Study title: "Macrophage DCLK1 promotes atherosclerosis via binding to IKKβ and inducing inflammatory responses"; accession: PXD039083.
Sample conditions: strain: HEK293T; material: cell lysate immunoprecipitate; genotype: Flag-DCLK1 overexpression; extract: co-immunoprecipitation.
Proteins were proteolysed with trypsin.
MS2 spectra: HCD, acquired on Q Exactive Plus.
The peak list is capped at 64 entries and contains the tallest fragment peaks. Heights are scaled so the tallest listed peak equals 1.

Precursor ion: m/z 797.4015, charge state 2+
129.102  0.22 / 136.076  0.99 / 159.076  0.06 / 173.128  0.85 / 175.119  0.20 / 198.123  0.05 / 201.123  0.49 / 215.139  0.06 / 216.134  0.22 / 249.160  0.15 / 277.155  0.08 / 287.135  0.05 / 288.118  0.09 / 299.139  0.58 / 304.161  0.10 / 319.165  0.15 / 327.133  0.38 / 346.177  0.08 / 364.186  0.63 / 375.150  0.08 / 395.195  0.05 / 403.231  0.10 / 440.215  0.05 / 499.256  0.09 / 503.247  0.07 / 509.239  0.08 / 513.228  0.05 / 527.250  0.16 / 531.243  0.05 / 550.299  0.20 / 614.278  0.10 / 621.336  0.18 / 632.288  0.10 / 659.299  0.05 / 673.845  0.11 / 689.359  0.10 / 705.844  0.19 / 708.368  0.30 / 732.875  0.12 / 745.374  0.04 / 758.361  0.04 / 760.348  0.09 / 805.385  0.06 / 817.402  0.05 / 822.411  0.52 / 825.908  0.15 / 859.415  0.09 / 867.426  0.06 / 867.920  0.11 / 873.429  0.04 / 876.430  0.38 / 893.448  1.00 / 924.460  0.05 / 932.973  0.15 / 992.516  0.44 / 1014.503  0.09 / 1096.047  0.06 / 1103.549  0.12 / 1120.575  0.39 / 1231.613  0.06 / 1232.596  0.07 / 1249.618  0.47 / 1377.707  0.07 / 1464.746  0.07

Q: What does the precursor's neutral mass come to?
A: The m/z less the proton mass (1.00728), all multiplied by 2, is 1592.788 Da.

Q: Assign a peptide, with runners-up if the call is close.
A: ESKEQVANSAFVER 90%

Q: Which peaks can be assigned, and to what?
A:
mz,ion
159.08,internal SA
175.12,y1
198.12,internal SK-H2O
216.13,internal SK
287.14,y2-NH3
304.16,y2
403.23,y3
550.30,y4
621.34,y5
689.36,y12++
708.37,y6
732.88,y13++
805.39,y7-NH3
822.41,y7
893.45,y8
992.52,y9
1103.55,y10-NH3
1120.58,y10
1231.61,y11-H2O
1232.60,y11-NH3
1249.62,y11
1377.71,y12
1464.75,y13

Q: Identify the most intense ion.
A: Ion y8 is the peak at m/z 893.448: the last 8 residues (ANSAFVER), charge 1+.